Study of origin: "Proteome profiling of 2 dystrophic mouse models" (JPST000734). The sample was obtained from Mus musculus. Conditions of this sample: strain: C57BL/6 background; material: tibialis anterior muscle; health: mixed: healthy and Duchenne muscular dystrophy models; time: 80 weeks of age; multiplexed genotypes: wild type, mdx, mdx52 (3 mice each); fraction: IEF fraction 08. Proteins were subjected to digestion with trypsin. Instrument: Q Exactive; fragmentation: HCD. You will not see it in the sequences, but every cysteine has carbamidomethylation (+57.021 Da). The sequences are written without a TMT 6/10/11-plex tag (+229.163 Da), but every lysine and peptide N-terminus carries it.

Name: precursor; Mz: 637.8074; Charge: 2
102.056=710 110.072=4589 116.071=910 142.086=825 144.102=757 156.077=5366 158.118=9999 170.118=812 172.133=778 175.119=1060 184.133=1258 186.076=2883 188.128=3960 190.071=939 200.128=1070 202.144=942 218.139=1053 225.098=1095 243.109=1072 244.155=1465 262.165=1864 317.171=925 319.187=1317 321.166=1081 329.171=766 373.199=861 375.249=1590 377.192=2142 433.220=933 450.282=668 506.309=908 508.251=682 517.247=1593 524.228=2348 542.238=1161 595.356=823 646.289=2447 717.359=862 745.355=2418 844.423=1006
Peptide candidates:
1) GDDEVVTSSH, high, 99%
Cleavages seen: 6 of 9
Protein match: Titin (Ttn, A2ASS6)
Position in protein: 20724-20733
Measured neutral mass: 1273.600 Da
Termini: one end was not made by the enzyme
Order not shown by the fragments: G1-D3, T7-S8
Ion assignments:
ion	m/z
Imm-E	102.06
Imm-H	110.07
y1	156.08
y2-H2O	225.10
y2	243.11
b3	517.25
b4	646.29
a5	717.36
b5	745.36
b6	844.42